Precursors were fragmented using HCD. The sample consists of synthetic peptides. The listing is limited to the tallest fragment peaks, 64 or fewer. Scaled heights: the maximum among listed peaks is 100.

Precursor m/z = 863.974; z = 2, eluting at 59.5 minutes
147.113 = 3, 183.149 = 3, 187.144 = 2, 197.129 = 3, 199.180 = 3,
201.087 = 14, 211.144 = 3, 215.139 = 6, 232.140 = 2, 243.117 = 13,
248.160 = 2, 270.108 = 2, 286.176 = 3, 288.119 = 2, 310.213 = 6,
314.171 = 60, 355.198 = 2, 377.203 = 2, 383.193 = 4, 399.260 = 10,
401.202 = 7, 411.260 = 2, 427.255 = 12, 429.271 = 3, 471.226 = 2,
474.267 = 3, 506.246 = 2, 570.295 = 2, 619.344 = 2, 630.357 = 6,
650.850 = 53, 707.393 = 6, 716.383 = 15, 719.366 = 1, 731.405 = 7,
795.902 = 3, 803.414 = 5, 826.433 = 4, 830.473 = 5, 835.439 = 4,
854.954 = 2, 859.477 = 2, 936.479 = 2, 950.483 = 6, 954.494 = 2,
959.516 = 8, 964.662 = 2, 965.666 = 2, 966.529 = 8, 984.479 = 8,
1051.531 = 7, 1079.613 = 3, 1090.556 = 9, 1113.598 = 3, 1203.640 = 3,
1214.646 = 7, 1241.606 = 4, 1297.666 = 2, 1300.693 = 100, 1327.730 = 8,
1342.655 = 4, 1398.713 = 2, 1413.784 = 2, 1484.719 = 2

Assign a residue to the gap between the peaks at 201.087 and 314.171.
Measured gap 113.084 versus residue mass 113.084: a match to leucine or isoleucine (L/I).

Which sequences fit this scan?
AELIPLMEVTGVLEGR - 0.99

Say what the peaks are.
  183.149 int(IP-CO)
  201.087 b2
  211.144 int(IP)
  232.140 y2
  286.176 a3
  314.171 b3
  399.260 a4
  427.255 b4
  471.226 int(PLME)
  474.267 y4
  570.295 int(PLMEV)
  630.357 y6
  650.850 y12^2+
  707.393 y13^2+
  731.405 y7
  830.473 y8
  959.516 y9
  1090.556 y10
  1203.640 y11
  1300.693 y12
  1413.784 y13